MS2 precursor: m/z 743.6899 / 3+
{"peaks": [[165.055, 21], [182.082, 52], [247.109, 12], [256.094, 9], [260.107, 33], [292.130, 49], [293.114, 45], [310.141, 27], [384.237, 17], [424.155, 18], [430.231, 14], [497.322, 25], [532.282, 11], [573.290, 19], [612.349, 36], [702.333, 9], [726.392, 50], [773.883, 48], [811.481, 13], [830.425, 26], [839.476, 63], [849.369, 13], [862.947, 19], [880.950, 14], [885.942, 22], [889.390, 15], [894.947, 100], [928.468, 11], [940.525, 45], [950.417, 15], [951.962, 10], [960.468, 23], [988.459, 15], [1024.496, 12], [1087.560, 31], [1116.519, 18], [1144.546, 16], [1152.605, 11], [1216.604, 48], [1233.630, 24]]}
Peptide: RQVLDNLTM(ox)EKSDLEMQY, 0.99
Mods: oxidation on M9
Matched intensity: 76%
Backbone bonds with an ion: 13 of 17
Protein: Keratin, type I cytoskeletal 9 (KRT9, P35527)
Protein's organism: Homo sapiens
Observed mass: 2228.048 Da
Residues the ladder does not order: R1-V3, K11-D13
Assignments: 182.08: y1, 260.11: internal MQ, 292.13: y2-18, 293.11: y2-17, 310.14: y2, 384.24: b3, 424.16: y3-17, 497.32: b4, 612.35: b5, 726.39: b6, 773.88: b13^2, 811.48: a7, 830.43: b14^2, 839.48: b7, 885.94: b15-18^2, 894.95: b15^2, 940.53: b8, 951.96: b16-17^2, 960.47: b16^2, 1024.50: b17^2, 1087.56: b9, 1152.61: b10-64, 1216.60: b10

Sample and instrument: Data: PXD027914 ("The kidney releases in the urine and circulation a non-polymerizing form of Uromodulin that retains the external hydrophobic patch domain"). Sample: Homo sapiens. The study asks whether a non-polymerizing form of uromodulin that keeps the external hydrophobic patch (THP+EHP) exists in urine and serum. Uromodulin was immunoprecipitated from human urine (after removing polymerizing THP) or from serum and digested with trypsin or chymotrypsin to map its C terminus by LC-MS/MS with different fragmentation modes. Sample conditions: method: Orbitrap Fusion Lumos, chymotrypsin digest, EThcD. Protease for the digest: chymotrypsin. Acquired with HCD fragmentation.